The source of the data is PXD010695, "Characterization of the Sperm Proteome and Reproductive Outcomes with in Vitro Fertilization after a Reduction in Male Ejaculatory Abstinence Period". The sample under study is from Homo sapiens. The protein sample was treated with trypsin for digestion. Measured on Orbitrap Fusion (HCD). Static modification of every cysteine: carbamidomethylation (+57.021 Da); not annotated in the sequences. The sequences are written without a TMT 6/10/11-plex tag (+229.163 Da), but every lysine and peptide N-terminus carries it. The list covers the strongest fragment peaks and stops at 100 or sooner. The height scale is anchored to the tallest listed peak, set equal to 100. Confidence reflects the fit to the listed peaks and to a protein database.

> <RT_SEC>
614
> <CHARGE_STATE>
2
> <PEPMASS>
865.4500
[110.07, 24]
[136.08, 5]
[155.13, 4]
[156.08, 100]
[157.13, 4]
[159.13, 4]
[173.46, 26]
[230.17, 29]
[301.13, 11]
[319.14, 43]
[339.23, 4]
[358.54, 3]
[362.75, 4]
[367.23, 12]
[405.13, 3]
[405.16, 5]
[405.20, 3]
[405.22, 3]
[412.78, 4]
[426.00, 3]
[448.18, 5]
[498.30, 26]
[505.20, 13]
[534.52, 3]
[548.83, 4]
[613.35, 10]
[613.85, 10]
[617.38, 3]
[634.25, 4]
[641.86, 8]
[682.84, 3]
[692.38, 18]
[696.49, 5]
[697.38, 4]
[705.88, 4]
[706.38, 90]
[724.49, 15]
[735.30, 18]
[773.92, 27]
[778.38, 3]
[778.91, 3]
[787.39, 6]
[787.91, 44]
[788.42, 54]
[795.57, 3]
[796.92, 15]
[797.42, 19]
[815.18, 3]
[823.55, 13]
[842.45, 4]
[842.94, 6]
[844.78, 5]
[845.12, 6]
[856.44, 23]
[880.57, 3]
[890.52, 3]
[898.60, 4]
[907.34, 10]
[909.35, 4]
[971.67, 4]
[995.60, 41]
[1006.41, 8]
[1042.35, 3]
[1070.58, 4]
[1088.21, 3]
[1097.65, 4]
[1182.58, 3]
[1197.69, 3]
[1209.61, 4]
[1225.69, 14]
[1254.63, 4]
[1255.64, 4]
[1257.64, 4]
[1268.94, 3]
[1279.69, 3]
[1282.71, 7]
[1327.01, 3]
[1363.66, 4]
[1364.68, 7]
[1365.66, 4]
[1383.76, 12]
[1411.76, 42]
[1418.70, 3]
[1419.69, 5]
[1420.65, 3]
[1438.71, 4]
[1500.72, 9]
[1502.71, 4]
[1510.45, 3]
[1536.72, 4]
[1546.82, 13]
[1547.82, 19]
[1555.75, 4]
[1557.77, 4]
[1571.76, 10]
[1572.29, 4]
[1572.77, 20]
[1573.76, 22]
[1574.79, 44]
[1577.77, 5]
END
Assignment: HKVGDTEGEYH
P(correct): 0.99
Modified residues: only the fixed ones | Chemical formula: C70[13C]8H118N18[15N]2O24 | Theoretical neutral mass: 1728.8837 Da | Precursor error: +1.0 ppm | Bond coverage: 10 of 10 | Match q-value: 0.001 | From protein: A-kinase anchor protein 4 (AKAP4, Q5JQC9) | Taxon: Homo sapiens | Observed mass: 1728.885 Da | Cleavage: one end was not made by the enzyme
Identified fragments: y1 = 156.08, y2 = 319.14, y3 = 448.18, y4 = 505.20, y5 = 634.25, y6 = 735.30, y8 = 907.34, y9 = 1006.41, y10 = 1363.66, b1 = 367.23, b2 = 724.49, b3 = 823.55, b4 = 880.57, b5 = 995.60, b5 2+ = 498.30, b6 2+ = 548.83, b7 = 1225.69, b7 2+ = 613.35, b8 = 1282.71, b8 2+ = 641.86, b9 = 1411.76, b9 2+ = 706.38, b10 2+ = 787.91, y2-H2O = 301.13, b9-H2O 2+ = 697.38, b10-H2O 2+ = 778.91, a1 = 339.23, a2 = 696.49, a3 = 795.57, a9 = 1383.76, prec-H2O 2+ = 856.44, imm(H) = 110.07, imm(Y) = 136.08, tag ion = 230.17, b7 2+ M+1 = 613.85, b10 2+ M+1 = 788.42